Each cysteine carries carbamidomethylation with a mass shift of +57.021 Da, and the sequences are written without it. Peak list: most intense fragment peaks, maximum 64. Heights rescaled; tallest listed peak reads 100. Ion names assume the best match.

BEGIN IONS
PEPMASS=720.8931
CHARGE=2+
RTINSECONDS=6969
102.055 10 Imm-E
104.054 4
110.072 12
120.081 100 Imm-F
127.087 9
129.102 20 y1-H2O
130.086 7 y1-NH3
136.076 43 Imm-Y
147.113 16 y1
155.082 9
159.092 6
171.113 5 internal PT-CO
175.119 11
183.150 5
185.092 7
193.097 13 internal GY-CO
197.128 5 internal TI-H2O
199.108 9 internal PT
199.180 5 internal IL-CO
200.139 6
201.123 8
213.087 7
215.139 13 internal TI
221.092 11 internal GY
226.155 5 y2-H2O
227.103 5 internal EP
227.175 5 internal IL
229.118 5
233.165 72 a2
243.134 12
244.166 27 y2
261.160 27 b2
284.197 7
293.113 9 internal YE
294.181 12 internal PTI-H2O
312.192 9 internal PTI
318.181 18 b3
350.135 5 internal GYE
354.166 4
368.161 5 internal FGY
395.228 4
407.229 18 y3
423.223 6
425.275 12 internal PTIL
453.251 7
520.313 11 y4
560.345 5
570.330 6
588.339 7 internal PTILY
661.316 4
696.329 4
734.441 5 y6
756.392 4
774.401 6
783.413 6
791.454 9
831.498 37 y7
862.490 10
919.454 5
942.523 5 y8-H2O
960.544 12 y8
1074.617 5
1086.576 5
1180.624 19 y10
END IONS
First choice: LFGYEPTILYPK - 99%
Bonds covered: 9 of 11
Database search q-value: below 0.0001
Protein's organism: Dicentrarchus labrax
Stretches of unproven order: L1-F2, T7-I8

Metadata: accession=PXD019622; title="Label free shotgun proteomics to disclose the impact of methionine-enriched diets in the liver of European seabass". The sample derives from Dicentrarchus labrax. Experimental condition: material: liver; time: 85 days of feeding. Protease used: trypsin. Data acquired on Q Exactive.